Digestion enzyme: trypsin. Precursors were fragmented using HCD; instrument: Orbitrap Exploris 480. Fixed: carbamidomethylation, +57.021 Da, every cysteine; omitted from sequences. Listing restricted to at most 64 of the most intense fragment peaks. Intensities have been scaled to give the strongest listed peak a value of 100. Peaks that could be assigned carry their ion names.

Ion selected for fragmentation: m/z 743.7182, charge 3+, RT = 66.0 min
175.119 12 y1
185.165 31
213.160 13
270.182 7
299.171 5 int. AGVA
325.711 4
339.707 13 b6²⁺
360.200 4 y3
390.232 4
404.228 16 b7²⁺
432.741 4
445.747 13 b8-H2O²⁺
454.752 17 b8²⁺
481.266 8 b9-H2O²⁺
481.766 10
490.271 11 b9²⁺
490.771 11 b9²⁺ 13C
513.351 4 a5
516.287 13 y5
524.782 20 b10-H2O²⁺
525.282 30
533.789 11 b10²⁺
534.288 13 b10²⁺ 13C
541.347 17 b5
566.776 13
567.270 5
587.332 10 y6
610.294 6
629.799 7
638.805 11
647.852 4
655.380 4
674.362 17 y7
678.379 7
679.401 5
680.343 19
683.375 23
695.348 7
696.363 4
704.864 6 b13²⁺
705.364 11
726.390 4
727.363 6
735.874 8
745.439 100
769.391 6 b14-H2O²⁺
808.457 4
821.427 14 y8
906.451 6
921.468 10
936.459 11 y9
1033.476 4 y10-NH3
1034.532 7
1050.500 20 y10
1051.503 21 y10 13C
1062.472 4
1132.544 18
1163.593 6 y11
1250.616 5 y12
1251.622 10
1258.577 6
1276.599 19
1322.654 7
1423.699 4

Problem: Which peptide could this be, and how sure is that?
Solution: RLTGLHETASINDFSAGVANR (0.99)

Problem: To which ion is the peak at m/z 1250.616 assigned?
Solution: What appears at m/z 1250.616 is y12, namely the last 12 residues (SINDFSAGVANR), charge 1+.